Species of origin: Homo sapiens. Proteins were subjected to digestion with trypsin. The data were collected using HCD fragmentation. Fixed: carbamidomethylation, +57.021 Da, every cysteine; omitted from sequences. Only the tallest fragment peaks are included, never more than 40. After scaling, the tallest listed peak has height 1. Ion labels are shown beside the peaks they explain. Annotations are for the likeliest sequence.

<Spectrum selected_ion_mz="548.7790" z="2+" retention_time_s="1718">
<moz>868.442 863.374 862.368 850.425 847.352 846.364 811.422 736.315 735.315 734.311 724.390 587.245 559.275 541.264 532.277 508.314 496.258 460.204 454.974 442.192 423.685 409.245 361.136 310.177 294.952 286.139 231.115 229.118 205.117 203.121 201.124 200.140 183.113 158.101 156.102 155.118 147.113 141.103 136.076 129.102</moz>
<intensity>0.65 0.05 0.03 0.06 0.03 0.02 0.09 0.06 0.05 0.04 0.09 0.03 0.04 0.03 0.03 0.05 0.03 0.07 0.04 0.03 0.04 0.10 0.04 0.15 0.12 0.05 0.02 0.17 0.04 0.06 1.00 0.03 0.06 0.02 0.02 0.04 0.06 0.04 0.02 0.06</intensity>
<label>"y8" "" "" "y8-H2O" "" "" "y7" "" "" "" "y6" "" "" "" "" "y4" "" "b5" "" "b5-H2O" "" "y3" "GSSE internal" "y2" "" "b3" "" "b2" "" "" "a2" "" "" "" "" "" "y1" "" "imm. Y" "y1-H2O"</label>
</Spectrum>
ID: N[Deamidated]LGSSEVVYK [99%]
Chemical formula: C48H77N11O18 | Calculated monoisotopic mass: 1095.5448 Da | Taxon: Homo sapiens | Stretches of unproven order: N1-L2